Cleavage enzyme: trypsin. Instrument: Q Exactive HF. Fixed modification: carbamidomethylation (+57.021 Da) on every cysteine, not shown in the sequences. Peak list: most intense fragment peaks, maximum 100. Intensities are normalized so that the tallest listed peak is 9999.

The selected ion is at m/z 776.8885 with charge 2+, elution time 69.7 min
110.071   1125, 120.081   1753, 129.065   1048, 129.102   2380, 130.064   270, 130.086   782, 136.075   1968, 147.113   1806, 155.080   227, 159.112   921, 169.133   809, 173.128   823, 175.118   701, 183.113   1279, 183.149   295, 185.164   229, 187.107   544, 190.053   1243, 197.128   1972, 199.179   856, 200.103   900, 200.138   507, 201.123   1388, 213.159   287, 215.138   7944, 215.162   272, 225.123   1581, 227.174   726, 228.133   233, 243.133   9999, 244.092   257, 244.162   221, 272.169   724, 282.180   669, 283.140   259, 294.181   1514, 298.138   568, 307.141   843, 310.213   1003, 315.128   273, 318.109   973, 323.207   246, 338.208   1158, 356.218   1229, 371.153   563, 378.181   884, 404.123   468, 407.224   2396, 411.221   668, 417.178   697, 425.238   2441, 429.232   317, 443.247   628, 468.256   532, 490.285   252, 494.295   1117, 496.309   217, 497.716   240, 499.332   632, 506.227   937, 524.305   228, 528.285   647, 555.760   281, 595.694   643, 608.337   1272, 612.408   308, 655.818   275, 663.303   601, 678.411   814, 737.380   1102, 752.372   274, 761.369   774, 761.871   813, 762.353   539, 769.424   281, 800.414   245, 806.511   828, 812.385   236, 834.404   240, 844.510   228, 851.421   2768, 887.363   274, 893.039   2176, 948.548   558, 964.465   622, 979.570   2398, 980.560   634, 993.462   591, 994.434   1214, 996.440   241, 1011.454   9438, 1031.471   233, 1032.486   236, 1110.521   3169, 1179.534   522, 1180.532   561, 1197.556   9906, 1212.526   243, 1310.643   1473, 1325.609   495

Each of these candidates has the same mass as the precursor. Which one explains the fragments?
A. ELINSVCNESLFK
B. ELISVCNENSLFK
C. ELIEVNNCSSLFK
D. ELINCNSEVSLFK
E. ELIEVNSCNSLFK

Answer B: ELISVCNENSLFK. The number of matched b and y ions is 9 for A, 16 for B, 8 for C, 8 for D and 9 for E.

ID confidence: 99%
Peak annotations: immonium F at 120.081, y1-H2O at 129.102, y1-NH3 at 130.086, y1 at 147.113, internal SV-CO at 159.112, internal IS-CO at 173.128, internal IS-H2O at 183.113, internal SV at 187.107, internal LI-CO at 199.179, internal IS at 201.123, a2 at 215.138, b2-H2O at 225.123, internal LI at 227.174, b2 at 243.133, internal NE at 244.092, y2 at 294.181, b3-H2O at 338.208, b3 at 356.218, internal CNE at 404.123, b4-H2O at 425.238, b4 at 443.247, y4 at 494.295, y8-NH3^2+ at 497.716, y8^2+ at 506.227, b5-H2O at 524.305, y9^2+ at 555.760, y5 at 608.337, y11^2+ at 655.818, y6 at 737.380, y7-NH3 at 834.404, y7 at 851.421, y8-NH3 at 994.434, y8 at 1011.454, y9 at 1110.521, y10-H2O at 1179.534, y10-NH3 at 1180.532, y10 at 1197.556, y11 at 1310.643